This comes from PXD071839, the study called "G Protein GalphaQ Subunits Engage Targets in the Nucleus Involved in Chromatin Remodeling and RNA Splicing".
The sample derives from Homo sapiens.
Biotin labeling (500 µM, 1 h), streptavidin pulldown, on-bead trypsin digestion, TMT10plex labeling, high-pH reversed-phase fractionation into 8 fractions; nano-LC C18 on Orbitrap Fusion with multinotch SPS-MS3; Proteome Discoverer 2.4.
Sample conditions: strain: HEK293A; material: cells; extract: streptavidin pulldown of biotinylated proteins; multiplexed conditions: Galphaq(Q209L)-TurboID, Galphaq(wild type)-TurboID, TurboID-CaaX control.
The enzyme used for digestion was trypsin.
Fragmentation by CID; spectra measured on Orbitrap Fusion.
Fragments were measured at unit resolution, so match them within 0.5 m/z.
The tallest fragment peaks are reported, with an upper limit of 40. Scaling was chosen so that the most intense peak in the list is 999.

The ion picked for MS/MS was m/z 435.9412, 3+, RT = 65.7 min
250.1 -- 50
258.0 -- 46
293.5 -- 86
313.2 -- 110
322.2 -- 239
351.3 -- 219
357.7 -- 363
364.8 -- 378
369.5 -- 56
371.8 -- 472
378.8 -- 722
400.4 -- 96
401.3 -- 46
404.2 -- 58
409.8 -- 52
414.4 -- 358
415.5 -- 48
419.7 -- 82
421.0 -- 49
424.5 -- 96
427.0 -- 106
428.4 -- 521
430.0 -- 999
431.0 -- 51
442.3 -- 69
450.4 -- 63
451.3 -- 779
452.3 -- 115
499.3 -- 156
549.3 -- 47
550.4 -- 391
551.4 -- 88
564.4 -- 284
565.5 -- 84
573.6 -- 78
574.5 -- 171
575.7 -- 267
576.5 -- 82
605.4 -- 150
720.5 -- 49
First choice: [TMTpro]-GHSGLVK[TMTpro], probability 0.98
Mods: a TMTpro tag on the N-terminus and a TMTpro tag on K7
Calculated monoisotopic mass: 1304.8062 Da
Share of listed intensity explained: 52%
Cleavages seen: 5 of 6
From protein: Protein HIRA (HIRA, P54198)
Location: 172-178
Organism: Homo sapiens
Precursor neutral mass: 1304.802 Da
Stretches of unproven order: G1-H2
Identified fragments: 451.3 (y1 +K[TMTpro]); 550.4 (y2 +V); 720.5 (y4 +GL); 404.2 (y5++ +S); 499.3 (b2 +[TMTpro]-GH); 250.1 (b2++); 322.2 (b4++ +SG); 378.8 (b5++ +L); 428.4 (b6++ +V); 313.2 (b4-H2O++); 430.0 (precursor-H2O+++); 452.3 (y1 iso1); 551.4 (y2 iso1)